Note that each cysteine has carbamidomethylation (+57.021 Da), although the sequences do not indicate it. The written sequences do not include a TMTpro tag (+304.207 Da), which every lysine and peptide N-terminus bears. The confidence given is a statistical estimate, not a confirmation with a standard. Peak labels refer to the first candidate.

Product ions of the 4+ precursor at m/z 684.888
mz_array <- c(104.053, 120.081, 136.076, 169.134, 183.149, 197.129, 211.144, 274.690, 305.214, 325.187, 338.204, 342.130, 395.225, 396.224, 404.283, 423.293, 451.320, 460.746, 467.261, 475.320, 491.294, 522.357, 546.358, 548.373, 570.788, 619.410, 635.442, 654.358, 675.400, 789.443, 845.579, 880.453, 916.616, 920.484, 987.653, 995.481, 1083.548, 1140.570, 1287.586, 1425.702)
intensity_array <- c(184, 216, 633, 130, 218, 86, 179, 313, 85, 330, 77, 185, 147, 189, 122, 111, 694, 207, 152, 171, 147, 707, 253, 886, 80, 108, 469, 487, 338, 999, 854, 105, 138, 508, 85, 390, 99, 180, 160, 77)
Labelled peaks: 451.32 = y1; 522.36 = y2; 635.44 = y3; 845.58 = y5; 423.29 = y5++; 916.62 = y6; 987.65 = y7; 404.28 = b1; 475.32 = b2; 546.36 = b3; 675.40 = b4; 789.44 = b5; 920.48 = b6; 1083.55 = b7; 1140.57 = b8; 1425.70 = b11; 169.13 = int(PV-CO); 183.15 = int(PI-CO); 197.13 = int(PV); 211.14 = int(PI); 325.19 = int(PVQ); 396.22 = int(PVQA); 467.26 = int(PVQAA); 104.05 = imm(M); 136.08 = imm(Y); 305.21 = tag ion
Best match: VAAENMYGVGEPVQAAPIIAK
Confidence: confident
Modified residues: only the fixed ones | Intensity explained: 69% | Protein: Titin (Ttn, A2ASS6) | Taxon: Mus musculus

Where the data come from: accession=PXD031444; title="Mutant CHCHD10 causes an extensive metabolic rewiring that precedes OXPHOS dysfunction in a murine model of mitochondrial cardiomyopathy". Sample origin: Mus musculus. Conditions of this sample: material: heart. Peptides were produced with trypsin as the protease. Mass spectrometer: Orbitrap Fusion Lumos. Fragmentation method: HCD.